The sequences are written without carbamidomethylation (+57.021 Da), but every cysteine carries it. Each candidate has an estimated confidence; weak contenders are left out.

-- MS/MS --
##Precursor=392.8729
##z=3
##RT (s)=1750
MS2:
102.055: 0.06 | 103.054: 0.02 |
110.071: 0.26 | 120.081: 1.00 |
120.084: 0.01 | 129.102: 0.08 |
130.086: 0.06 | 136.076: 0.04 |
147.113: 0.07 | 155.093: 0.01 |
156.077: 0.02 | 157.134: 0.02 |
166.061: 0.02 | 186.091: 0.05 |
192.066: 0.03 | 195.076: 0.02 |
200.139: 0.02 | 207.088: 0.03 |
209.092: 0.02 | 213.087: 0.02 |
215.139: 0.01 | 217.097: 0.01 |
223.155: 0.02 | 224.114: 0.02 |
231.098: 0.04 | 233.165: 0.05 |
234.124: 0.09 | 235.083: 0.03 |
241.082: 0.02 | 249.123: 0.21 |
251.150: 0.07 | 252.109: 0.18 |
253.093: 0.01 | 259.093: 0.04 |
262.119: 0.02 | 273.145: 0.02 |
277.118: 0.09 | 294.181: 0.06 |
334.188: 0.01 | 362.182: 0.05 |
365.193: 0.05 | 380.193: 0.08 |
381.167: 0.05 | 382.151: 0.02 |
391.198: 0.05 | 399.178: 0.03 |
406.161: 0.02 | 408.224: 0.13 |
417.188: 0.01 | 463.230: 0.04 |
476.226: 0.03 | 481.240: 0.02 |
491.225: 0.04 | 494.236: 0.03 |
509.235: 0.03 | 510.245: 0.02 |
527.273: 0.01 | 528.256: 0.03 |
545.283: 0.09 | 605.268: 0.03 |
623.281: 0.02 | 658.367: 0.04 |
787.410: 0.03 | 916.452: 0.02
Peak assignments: {"120.081": "Imm-F", "110.071": "Imm-H", "249.123": "internal FE-CO", "252.109": "internal HN", "408.224": "y_3", "545.283": "y_4", "234.124": "internal NF-CO", "277.118": "internal FE", "129.102": "y_1-H2O", "380.193": "internal ELH", "251.150": "internal LH", "147.113": "y_1", "294.181": "y_2", "102.055": "Imm-E", "130.086": "y_1-NH3", "391.198": "y_3-NH3", "233.165": "a_2", "365.193": "internal LHN", "362.182": "internal ELH-H2O", "231.098": "internal EE-CO", "658.367": "y_5", "259.093": "internal EE", "399.178": "internal HNF", "494.236": "internal ELHN", "528.256": "y_4-NH3", "509.235": "internal EELH", "787.410": "y_6", "241.082": "internal EE-H2O", "223.155": "internal LH-CO", "273.145": "y_4^2+", "406.161": "internal FEE", "224.114": "internal HN-CO", "262.119": "internal NF", "916.452": "y_7", "527.273": "y_4-H2O"}
ID: IFEELHNFK - firm, 99%
Formula: C56H81N13O15
Error: -0.5 ppm
Explained intensity: 82%
Backbone bonds with an ion: 7 of 8
Species: Scylla paramamosain

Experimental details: Organism of origin: Scylla paramamosain. The peptides result from digestion with trypsin. The measurements used Orbitrap Fusion Lumos as the mass spectrometer and HCD for fragmentation.